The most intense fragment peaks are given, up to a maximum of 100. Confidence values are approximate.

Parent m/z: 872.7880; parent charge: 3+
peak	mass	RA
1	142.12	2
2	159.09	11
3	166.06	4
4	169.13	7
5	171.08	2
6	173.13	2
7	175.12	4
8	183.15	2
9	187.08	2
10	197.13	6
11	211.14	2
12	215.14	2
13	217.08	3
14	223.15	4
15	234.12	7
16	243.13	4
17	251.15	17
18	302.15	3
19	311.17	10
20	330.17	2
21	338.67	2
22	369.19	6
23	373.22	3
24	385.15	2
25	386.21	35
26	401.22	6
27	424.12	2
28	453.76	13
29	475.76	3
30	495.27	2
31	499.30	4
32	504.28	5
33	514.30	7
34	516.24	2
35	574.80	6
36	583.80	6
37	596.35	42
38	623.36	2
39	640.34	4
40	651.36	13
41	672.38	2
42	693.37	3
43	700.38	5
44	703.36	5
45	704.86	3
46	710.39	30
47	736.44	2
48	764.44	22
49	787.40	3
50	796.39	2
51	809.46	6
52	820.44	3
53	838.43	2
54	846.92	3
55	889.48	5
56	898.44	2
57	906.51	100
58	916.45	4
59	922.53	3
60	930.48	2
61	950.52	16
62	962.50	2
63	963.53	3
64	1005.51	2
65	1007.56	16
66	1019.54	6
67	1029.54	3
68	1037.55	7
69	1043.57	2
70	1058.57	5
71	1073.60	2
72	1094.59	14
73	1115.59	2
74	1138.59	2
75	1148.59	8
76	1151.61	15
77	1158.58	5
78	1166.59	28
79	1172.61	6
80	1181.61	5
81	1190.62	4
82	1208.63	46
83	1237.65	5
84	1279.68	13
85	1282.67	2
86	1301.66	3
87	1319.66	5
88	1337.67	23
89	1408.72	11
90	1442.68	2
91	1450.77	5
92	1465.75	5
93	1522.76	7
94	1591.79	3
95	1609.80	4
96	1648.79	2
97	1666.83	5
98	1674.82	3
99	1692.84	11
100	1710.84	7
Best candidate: LHPFGVLWSELEGGSTPVNPLPNR
Certainty: very high
Modified residues: none | Theoretical neutral mass: 2615.3496 Da | Mass error: -2.8 ppm | Matched intensity: 86% | Measured neutral mass: 2615.342 Da | Order taken from the database: L1-H2, P3-F4, G5-V6, P22-N23
Peak assignments: 159.09 = imm W, 169.13 = int. PV-CO, 175.12 = y1, 183.15 = int. PL-CO, 197.13 = int. PV, 211.14 = int. PL, 215.14 = int. EL-CO, 217.08 = int. SE, 223.15 = a2, 243.13 = int. EL, 251.15 = b2, 302.15 = int. PFG, 311.17 = int. PVN, 330.17 = int. SEL, 369.19 = y3-NH3, 386.21 = y3, 401.22 = int. PFGV, 453.76 = y8^2+, 475.76 = b8^2+, 495.27 = b4, 499.30 = y4, 504.28 = y9^2+, 514.30 = int. PFGVL, 574.80 = b10-H2O^2+, 583.80 = b10^2+, 596.35 = y5, 623.36 = a6, 640.34 = b11^2+, 651.36 = b6, 693.37 = y6-NH3, 700.38 = int. PFGVLW, 704.86 = b12^2+, 710.39 = y6, 736.44 = a7, 764.44 = b7, 796.39 = b15-H2O^2+, 809.46 = y7, 846.92 = b16-H2O^2+, 889.48 = y8-NH3, 906.51 = y8, 922.53 = a8, 950.52 = b8, 1007.56 = y9, 1019.54 = b9-H2O, 1037.55 = b9, 1094.59 = y10, 1138.59 = a10, 1148.59 = b10-H2O, 1151.61 = y11, 1166.59 = b10, 1190.62 = y12-H2O, 1208.63 = y12, 1279.68 = b11, 1319.66 = y13-H2O, 1337.67 = y13, 1408.72 = b12, 1465.75 = b13, 1522.76 = b14, 1591.79 = b15-H2O, 1609.80 = b15, 1666.83 = y16, 1692.84 = b16-H2O, 1710.84 = b16

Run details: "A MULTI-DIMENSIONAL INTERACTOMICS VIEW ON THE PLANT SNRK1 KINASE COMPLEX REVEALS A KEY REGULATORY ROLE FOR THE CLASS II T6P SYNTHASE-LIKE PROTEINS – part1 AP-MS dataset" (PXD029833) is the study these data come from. Species sampled: Arabidopsis thaliana. Enzymatic digestion was performed using trypsin.